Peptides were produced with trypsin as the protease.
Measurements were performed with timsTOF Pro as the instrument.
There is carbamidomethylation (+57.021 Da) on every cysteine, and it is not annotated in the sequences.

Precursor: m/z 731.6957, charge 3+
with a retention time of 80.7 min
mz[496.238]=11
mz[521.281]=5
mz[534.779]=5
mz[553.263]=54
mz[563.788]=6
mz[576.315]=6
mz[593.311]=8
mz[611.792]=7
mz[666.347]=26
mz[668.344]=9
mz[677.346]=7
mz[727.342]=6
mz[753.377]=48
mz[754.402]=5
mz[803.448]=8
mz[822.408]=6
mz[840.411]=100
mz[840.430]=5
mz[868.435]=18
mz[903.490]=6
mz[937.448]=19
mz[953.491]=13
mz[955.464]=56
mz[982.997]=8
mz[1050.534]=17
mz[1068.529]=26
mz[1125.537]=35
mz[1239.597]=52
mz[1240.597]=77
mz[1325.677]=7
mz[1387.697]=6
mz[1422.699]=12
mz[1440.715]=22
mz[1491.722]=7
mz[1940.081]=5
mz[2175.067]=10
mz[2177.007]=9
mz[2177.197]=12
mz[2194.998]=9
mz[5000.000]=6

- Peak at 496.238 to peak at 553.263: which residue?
  The distance between the peaks is 57.025, which fits the residue mass of glycine (G), 57.021.

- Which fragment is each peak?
  840.41: y(8)
1240.60: b(11)
955.46: b(8)
553.26: y(5)
753.38: y(7)
1125.54: y(11)
666.35: y(6)
1440.72: b(13)
937.45: b(8)-H2O
868.44: b(7)
1050.53: b(9)-H2O
953.49: y(9)
1422.70: b(13)-H2O
496.24: y(4)
668.34: b(12)-H2O++
983.00: y(18)++
593.31: b(5)
611.79: b(11)-H2O++
677.35: b(12)++
822.41: y(8)-H2O
840.43: b(16)-H2O++
534.78: b(9)++

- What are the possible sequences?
  - DLNIHQFSIGDISSLGGEYK | 0.99

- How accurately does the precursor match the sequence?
  The m/z calculates to 731.6989, so the error is -4.4 ppm.